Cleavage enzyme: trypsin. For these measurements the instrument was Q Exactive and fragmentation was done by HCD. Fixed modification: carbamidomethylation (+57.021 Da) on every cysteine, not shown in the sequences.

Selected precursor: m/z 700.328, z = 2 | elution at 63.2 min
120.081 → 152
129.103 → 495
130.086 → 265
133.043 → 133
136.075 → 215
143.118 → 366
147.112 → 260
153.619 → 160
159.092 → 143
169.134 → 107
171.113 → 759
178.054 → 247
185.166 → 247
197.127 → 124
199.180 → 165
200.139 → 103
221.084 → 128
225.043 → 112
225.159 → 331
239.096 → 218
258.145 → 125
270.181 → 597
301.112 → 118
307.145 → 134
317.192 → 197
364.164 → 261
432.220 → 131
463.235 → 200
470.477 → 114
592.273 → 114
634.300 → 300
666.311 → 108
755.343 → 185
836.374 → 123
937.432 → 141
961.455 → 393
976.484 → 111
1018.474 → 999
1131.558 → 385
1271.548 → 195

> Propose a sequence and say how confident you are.
KGWCLYEVGCK [very strong]

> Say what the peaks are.
1018.474: b8-H2O | 129.103: y1-H2O | 130.086: y1-NH3 | 364.164: y3 | 147.112: y1 | 136.075: imm Y | 463.235: y4 | 1271.548: y10 | 755.343: y6 | 159.092: imm W | 937.432: b7 | 307.145: y2 | 133.043: imm C(cam) | 592.273: y5
Likely co-fragmented peptide: VAVIGGGNVAMDAAR (2+, m/z 700.87): 171.113: b2 | 270.181: b3 | 317.192: y3 | 432.220: y4 | 634.300: y6 | 961.455: y10 | 1131.558: y12